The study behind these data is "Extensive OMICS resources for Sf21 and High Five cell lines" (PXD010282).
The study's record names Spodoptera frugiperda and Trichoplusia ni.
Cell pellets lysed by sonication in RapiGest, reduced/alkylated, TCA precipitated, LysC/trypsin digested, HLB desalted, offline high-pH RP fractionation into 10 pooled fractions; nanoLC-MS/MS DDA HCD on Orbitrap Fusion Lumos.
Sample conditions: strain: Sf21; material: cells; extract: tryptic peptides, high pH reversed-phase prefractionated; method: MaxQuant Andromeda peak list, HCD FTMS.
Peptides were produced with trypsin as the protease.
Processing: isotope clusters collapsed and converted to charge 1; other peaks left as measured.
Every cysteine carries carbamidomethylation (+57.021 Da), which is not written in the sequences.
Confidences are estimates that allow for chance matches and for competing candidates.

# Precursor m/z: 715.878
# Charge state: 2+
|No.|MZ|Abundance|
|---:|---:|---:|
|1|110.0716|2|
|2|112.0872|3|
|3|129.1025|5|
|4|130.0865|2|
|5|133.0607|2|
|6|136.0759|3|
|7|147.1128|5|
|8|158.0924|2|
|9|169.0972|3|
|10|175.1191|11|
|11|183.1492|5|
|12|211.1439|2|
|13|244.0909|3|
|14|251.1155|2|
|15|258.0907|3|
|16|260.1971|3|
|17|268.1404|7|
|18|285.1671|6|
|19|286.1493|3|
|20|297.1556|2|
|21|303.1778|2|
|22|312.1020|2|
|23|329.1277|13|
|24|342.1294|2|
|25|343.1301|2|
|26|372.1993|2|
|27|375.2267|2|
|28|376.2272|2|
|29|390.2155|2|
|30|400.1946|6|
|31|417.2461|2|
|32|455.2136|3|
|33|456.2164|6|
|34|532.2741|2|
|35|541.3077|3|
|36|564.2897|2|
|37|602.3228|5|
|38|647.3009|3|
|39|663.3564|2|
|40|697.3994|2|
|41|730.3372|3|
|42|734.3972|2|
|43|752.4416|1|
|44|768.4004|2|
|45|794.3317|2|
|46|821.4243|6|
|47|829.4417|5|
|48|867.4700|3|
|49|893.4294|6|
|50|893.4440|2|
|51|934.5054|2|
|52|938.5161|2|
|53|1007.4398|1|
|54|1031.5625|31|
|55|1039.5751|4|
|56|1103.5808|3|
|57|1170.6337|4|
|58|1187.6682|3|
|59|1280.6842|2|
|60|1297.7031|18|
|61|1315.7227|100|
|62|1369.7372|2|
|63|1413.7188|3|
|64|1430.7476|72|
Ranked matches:
* DQRPISAVAW(+3.99)QR, very likely, 90%
Bonds covered: 10 of 11
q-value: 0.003
Residues whose order the peaks leave open: A9-W10
Peak annotations:
m/z 175.1191: y1
m/z 303.1778: y2
m/z 564.2897: y4
m/z 663.3564: y5
m/z 734.3972: y6
m/z 821.4243: y7
m/z 934.5054: y8
m/z 1031.5625: y9
m/z 1187.6682: y10
m/z 1315.7227: y11
m/z 244.0909: b2
m/z 400.1946: b3
m/z 768.4004: b7
m/z 867.4700: b8
m/z 158.0924: y1-NH3
m/z 285.1671: y2-H2O
m/z 286.1493: y2-NH3
m/z 1170.6337: y10-NH3
m/z 1297.7031: y11-H2O
m/z 372.1993: a3
m/z 1430.7476: precursor
m/z 183.1492: int. PI-CO
m/z 211.1439: int. PI
m/z 112.0872: R-NH3 immonium